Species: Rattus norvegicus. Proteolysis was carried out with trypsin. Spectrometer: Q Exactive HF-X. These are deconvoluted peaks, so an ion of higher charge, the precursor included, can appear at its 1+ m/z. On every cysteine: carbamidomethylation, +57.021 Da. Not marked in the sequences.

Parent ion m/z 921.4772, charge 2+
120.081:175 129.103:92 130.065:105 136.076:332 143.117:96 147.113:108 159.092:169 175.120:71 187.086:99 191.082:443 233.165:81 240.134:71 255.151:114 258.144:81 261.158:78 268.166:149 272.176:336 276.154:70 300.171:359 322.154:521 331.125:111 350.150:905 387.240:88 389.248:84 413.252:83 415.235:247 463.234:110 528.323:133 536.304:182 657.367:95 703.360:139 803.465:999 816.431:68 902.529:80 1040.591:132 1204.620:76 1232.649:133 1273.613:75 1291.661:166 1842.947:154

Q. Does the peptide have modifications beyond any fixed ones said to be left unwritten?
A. No, nothing to report.

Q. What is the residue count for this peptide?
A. 15 residues long.

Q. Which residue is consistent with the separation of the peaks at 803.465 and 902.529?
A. A gap of 99.064 fits valine (V), residue mass 99.068.

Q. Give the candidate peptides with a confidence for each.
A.
  YWLFSNEVPGLFIEK - 99%

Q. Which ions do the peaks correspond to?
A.
120.081	immonium F
129.103	y1-H2O
136.076	immonium Y
147.113	y1
159.092	immonium W
233.165	internal LF-CO
258.144	y2-H2O
261.158	internal LF
268.166	internal PGL
272.176	internal WL-CO
276.154	y2
300.171	internal WL
322.154	a2
331.125	internal SNE
350.150	b2
415.235	internal PGLF
463.234	b3
536.304	y4
803.465	y7
902.529	y8
1232.649	y11

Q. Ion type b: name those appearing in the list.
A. b2 and b3.

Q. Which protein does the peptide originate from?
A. Tyrosine-protein kinase BAZ1B (Baz1b, A6J0E2), residues 910 to 924.

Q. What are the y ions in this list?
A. y1, y2, y4, y7, y8 and y11.